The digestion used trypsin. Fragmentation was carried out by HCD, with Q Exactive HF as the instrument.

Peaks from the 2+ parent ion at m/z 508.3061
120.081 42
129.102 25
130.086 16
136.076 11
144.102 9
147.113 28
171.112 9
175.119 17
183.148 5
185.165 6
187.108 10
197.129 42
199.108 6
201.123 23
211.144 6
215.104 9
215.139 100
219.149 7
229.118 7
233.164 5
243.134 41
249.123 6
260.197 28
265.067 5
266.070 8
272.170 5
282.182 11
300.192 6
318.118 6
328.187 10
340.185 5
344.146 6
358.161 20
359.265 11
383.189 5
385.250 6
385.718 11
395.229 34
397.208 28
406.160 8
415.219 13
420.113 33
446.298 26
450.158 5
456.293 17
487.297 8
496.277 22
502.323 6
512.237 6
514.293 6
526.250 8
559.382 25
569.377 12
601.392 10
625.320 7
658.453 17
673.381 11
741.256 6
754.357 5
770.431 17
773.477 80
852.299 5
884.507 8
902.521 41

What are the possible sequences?
LEDVLSVLK
P(correct): 99%
Next best: -

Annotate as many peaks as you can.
{"y1-H2O+": 129.102, "y1-NH3+": 130.086, "y1+": 147.113, "int SV": 187.108, "int LS": 201.123, "int DV": 215.104, "a2+": 215.139, "b2+": 243.134, "y2+": 260.197, "int VLS-H2O": 282.182, "int VLS": 300.192, "int DVL": 328.187, "int EDV": 344.146, "b3+": 358.161, "y3+": 359.265, "int DVLS": 415.219, "y4+": 446.298, "y5+": 559.382, "y6+": 658.453, "y7+": 773.477, "y8-H2O+": 884.507, "y8+": 902.521}

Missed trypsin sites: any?
No, none.

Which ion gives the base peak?
Peak at m/z 215.139, assigned a2+: the first 2 residues (LE), charge 1+, minus CO.